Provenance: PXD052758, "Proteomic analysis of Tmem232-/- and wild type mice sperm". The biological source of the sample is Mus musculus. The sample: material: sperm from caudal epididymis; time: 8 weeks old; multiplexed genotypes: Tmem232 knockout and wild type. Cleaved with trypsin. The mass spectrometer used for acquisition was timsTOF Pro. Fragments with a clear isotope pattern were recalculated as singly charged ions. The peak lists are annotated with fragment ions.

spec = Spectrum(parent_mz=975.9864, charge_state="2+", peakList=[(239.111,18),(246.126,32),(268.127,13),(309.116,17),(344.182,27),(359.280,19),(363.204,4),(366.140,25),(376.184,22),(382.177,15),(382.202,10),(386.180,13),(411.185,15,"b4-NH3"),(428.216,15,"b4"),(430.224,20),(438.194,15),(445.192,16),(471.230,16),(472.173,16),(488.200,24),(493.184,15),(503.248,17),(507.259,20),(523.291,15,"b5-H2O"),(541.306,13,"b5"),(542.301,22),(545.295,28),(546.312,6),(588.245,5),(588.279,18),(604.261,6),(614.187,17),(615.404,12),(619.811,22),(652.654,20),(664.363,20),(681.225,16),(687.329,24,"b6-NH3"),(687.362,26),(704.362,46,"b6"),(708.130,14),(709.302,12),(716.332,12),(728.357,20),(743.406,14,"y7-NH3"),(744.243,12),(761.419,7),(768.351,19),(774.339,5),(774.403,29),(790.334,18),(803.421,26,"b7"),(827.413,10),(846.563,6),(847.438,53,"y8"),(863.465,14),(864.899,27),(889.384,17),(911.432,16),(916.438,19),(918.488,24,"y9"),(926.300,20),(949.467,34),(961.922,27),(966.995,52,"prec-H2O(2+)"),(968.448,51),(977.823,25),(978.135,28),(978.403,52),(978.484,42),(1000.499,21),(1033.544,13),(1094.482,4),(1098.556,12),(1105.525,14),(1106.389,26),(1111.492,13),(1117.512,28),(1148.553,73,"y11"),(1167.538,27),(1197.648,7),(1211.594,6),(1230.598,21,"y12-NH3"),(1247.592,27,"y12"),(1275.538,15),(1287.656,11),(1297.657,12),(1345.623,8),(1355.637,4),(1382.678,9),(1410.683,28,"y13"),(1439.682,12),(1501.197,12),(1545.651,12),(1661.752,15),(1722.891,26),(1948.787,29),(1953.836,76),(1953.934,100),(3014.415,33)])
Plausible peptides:
1. QEGILYVDDASSQTISPK	very likely
Modifications: none | Intensity explained: 21% | Cleavages seen: 6 of 17 | From protein: Laminin subunit alpha-2 (Lama2, Q60675) | Position in protein: 2853-2870 | Precursor neutral mass: 1949.958 Da | Order not fixed by the main ion series: Q1-I4, S11-K18